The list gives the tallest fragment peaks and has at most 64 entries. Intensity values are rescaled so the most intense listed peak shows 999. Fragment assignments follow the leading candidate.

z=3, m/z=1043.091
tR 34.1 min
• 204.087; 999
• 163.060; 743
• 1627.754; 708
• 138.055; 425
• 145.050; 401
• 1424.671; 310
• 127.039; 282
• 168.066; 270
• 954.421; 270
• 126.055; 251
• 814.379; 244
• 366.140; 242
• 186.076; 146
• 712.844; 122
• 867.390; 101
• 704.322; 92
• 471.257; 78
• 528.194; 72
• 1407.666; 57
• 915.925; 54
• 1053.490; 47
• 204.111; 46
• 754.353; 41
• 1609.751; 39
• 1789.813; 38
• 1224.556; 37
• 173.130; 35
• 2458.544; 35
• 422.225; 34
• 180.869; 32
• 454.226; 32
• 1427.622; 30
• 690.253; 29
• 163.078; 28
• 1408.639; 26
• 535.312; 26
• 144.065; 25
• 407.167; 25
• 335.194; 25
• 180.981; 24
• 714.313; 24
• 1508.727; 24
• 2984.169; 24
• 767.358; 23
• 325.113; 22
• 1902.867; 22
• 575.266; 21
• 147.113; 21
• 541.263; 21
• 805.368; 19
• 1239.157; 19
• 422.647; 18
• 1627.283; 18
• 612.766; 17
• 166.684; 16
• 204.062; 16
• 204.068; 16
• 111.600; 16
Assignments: ox HexNAc at 204.09, Y1 at 1627.75, ox HexNAc fragment at 138.06, Y0 at 1424.67, ox HexNAc-2H2O at 168.07, y9 at 954.42, Y1 2+ at 814.38, ox HexHexNAc at 366.14, ox HexNAc-H2O at 186.08, Y0 2+ at 712.84, y8 at 867.39, b5 at 471.26, ox Hex2HexNAc at 528.19, Y2 2+ at 915.93, y10 at 1053.49, y12 at 1224.56, a2 at 173.13, y4 at 422.23, b5-NH3 at 454.23, y5 at 535.31, ox HexNAc fragment at 144.07, y3 at 335.19, y11-H2O 2+ at 575.27, y1 at 147.11, b6-NH3 at 541.26
Proposed peptides:
1) SLGN[Glycan:HexNAc2Hex8]VSGC[Carbamidomethyl]DISSTK 90%
PTMs: an N-glycan of composition HexNAc2Hex8 on N4 and carbamidomethylation on C8
Calculated mass: 3126.2426 Da
Intensity explained: 63%
Cleavages seen: 8 of 13
Protein: Uncharacterized protein ces2b (ces2b, A0A8M9PZ17)
Protein's organism: Danio rerio
Order not fixed by the main ion series: S1-L2, G3-N4, G7-D9, S12-T13

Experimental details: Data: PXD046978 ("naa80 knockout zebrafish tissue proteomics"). organism=Danio rerio. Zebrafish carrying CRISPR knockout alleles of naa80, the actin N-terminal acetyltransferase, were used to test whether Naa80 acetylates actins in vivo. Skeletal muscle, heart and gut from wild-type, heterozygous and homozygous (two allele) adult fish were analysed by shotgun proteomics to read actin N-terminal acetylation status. Sample conditions: material: gut; genotype: wild type. Cleavage enzyme: trypsin. Data were collected with HCD fragmentation on Orbitrap Exploris 480.